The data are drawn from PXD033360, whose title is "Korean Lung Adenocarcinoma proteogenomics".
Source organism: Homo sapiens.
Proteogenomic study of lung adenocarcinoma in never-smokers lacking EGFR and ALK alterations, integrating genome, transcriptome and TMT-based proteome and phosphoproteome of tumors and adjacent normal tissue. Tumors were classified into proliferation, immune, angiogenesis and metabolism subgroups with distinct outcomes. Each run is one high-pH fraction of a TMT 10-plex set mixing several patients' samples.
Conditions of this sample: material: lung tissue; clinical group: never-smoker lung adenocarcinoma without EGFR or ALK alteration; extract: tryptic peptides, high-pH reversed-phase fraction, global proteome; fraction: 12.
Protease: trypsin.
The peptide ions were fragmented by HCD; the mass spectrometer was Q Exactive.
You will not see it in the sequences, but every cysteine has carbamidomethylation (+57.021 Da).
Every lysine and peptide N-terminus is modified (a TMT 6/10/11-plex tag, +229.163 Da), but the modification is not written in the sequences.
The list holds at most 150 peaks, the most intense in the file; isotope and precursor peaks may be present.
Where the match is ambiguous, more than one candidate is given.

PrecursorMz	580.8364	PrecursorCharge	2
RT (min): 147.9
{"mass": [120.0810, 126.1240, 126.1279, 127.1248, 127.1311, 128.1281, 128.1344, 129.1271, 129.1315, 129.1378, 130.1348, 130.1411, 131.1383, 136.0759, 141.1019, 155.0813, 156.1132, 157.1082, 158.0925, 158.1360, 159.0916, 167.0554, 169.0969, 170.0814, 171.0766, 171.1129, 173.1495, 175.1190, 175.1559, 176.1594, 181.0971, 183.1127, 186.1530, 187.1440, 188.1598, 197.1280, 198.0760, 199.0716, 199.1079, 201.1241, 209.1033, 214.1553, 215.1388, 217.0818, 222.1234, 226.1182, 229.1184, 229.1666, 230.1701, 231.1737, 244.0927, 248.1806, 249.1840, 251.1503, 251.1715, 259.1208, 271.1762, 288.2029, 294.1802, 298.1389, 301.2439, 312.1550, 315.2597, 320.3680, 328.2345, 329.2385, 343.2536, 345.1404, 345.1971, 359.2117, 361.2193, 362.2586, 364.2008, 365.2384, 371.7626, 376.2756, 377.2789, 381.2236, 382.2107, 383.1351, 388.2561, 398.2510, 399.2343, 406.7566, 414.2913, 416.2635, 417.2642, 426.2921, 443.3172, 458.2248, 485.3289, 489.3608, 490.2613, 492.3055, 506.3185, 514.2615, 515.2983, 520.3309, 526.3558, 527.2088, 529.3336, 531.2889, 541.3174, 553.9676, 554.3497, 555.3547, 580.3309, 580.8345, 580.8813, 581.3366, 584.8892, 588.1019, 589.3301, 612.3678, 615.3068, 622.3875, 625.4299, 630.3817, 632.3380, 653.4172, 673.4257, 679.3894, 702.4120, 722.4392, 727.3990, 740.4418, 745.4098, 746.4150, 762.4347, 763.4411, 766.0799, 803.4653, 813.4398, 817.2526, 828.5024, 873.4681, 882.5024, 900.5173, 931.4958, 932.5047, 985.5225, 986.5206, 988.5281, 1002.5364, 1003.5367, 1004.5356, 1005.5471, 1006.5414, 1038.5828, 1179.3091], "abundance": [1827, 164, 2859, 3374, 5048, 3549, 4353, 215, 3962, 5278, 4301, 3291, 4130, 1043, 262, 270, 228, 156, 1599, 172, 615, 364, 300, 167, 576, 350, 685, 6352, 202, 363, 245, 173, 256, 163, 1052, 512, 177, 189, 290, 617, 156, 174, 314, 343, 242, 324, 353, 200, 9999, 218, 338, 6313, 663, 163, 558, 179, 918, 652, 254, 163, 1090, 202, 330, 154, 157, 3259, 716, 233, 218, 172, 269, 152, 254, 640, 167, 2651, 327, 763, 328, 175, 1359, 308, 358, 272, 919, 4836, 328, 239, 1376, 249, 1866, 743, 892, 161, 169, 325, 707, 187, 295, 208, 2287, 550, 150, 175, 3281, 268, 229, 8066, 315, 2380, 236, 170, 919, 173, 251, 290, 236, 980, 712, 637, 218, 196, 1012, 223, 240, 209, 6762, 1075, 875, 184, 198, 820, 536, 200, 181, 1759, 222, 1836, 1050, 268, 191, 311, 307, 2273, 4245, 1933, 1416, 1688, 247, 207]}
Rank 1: WITDQLR (confidence 70%); or IWTDQLR (confidence 30%)
The peaks leave doubt about the order of one residue pair.
Peak labels for the first candidate:
175.12 y1+
288.20 y2+
416.26 y3+
531.29 y4+
632.34 y5+
529.33 b2+
630.38 b3+
745.41 b4+
873.47 b5+
157.11 y1-H2O+
158.09 y1-NH3+
271.18 y2-NH3+
398.25 y3-H2O+
399.23 y3-NH3+
514.26 y4-NH3+
615.31 y5-NH3+
612.37 b3-H2O+
727.40 b4-H2O+
388.26 a1+
580.83 parent++
345.14 internal TDQ
458.22 internal ITDQ
159.09 immonium W
230.17 intact tag
126.12 reporter
126.13 reporter
127.12 reporter
127.13 reporter
128.13 reporter
128.13 reporter
129.13 reporter
129.13 reporter
129.14 reporter
130.13 reporter
130.14 reporter
131.14 reporter
231.17 intact tag isotope
417.26 y3+ isotope
581.34 parent++ isotope
746.42 b4+ isotope